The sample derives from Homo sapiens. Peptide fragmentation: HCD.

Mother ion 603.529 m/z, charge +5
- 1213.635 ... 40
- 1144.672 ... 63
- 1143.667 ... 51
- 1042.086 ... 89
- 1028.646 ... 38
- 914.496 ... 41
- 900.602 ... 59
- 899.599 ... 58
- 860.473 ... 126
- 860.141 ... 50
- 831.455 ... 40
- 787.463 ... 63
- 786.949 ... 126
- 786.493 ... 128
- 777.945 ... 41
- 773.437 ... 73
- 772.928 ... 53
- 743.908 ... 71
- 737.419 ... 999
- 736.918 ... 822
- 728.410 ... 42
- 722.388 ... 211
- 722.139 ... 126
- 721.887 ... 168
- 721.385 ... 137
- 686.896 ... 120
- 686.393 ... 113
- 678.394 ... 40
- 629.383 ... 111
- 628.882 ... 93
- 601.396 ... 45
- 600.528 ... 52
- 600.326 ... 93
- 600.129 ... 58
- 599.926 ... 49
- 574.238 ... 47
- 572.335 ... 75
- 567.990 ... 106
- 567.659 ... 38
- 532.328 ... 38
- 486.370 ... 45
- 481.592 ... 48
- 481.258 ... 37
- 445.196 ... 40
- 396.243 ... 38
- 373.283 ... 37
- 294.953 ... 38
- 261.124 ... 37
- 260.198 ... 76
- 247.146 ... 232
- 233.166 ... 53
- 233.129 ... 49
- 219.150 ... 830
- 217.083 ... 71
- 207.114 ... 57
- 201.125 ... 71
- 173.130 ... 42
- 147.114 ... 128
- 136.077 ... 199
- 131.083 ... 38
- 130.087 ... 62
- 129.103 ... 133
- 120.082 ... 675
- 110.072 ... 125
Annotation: 737.419 (y(13) 2+ isotope); 736.918 (y(13) 2+); 120.082 (Imm-F); 722.388 (b(12) 2+ isotope); 721.887 (b(12) 2+); 129.103 (y(1)-H2O); 147.114 (y(1)); 110.072 (Imm-H); 686.896 (y(12) 2+ isotope); 686.393 (y(12) 2+); 629.383 (y(11) 2+ isotope); 600.326 (prec-NH3 5+ isotope); 628.882 (y(11) 2+); 260.198 (y(2)); 572.335 (y(10) 2+); 1144.672 (y(10) isotope); 130.087 (y(1)-NH3); 900.602 (y(8) isotope); 600.129 (prec-NH3 5+); 899.599 (y(8)); 600.528 (prec-NH3 5+ 2nd isotope); 1143.667 (y(10)); 599.926 (prec-H2O 5+); 481.592 (b(12) 3+); 601.396 (y(5)); 486.370 (y(4)); 728.410 (y(13)-NH3 2+); 777.945 (y(14)-NH3 2+); 445.196 (int(TDID)); 1028.646 (y(9)); 373.283 (y(3))
Leading candidate: [Acetyl]-FHSKSAQPIEKFVTDIDELGKDLLLK
Estimated probability: 0.90
Mods: acetylation on the N-terminus | Explained intensity: 59% | Cleavages seen: 12 of 25 | Protein's organism: Homo sapiens | Measured neutral mass: 3012.609 Da | Residues the ladder does not order: F1-F12, L19-K21